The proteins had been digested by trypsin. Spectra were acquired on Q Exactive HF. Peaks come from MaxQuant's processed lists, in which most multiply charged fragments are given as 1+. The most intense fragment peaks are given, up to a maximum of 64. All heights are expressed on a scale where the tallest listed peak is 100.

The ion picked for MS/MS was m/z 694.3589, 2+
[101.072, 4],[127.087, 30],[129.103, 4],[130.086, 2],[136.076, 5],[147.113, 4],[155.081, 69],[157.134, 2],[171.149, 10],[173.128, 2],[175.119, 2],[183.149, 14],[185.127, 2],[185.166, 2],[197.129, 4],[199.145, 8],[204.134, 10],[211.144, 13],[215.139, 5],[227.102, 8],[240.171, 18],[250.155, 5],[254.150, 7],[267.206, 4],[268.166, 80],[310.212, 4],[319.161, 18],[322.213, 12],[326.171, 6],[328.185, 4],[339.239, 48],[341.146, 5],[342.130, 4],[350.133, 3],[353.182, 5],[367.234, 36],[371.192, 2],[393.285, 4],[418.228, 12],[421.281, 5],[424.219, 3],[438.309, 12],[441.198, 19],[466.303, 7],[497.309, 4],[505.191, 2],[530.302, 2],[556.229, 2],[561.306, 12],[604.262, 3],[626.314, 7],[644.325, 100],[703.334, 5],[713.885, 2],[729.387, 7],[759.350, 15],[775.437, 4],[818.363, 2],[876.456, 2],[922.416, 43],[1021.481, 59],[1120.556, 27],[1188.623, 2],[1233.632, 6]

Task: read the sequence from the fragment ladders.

The 2+ precursor at m/z 694.3589 corresponds to a neutral mass of 1386.703 Da.

Series: y; read from: C-terminus; start: water plus a proton (19.018):
y1 147.113: +128.095 = K
y2 204.134: +57.021 = G
y3 319.161: +115.027 = D
y4 418.228: +99.067 = V
y6 644.325: +226.097 = a gap (could be E + P, in either order)
y7 759.350: +115.025 = D
y8 922.416: +163.066 = Y
y9 1021.481: +99.065 = V
y10 1120.556: +99.075 = V
y11 1233.632: +113.076 = L/I
From the final y ion to the whole peptide (MH+): 154.08 = a gap (could be G + P, in either order)

b series read N-terminus first; origin at a proton (1.007):
b2 155.081: +154.074 = a gap (could be G + P, in either order)
b3 268.166: +113.085 = L/I
b4 367.234: +99.068 = V
b5 466.303: +99.069 = V

Putting the steps together: [154.074 Da]LVVYD[226.097 Da]VDGK. This is not a full sequence. I and L are not distinguished.

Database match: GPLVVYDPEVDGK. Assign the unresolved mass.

154.074: GP, 154.074 by calculation
226.097: PE, 226.095 by calculation
The peptide's calculated mass is 1386.703 Da.

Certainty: 0.99
Assigned peaks: a2 127.087, y1-H2O 129.103, y1-NH3 130.086, Y immonium 136.076, y1 147.113, b2 155.081, internal VV-CO 171.149, internal PL-CO 183.149, internal VV 199.145, y2 204.134, internal PL 211.144, internal PE 227.102, a3 240.171, b3-H2O 250.155, b3 268.166, internal PLV 310.212, y3 319.161, internal PEV 326.171, a4 339.239, internal DPE 342.130, b4 367.234, y4 418.228, a5 438.309, internal DPEV 441.198, b5 466.303, internal YDPE 505.191, y6-H2O 626.314, y6 644.325, y7 759.350, y8 922.416, y9 1021.481, y10 1120.556, y11 1233.632